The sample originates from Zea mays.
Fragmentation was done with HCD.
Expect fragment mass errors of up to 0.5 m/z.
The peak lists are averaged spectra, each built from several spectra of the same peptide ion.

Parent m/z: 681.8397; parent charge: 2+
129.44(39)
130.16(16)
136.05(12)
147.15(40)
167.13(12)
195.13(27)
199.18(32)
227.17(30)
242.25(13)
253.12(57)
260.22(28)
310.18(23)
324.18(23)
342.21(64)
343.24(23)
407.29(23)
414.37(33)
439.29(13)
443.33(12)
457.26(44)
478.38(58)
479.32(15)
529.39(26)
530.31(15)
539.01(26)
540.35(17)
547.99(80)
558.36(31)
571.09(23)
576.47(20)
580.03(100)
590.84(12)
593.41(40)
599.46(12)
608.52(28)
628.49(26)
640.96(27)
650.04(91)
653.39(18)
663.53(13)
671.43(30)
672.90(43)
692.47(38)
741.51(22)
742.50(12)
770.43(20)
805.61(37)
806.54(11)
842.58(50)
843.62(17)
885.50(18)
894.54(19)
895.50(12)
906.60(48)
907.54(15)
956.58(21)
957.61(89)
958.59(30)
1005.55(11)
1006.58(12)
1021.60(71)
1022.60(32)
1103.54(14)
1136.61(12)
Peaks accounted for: y1-NH3 (130.16), y1 (147.15), y2-H2O (242.25), y2 (260.22), b3-H2O (324.18), b3 (342.21), y3 (407.29), b4-H2O (439.29), b8 2+ (443.33), b4 (457.26), y4 (478.38), y4 iso1 (479.32), b5-H2O (540.35), b5 (558.36), y10 2+ (580.03), y5 (593.41), y11 2+ (608.52), b6-H2O (653.39), b6 (671.43), parent-H2O 2+ (672.90), y6 (692.47), b7 (770.43), y7 (805.61), y7 iso1 (806.54), b8 (885.50), y8 (906.60), y8 iso1 (907.54), b9 (956.58), y9 (1021.60), y9 iso1 (1022.60), b10 (1103.54)
Possible identities:
  FGHDTLVDAM[Oxidation]LK [firm]
Modified residues: oxidation on M10
Molecular formula: C60H95N15O19S
Theoretical neutral mass: 1361.6649 Da
Bonds covered: 11 of 11
Residues whose order the peaks leave open: none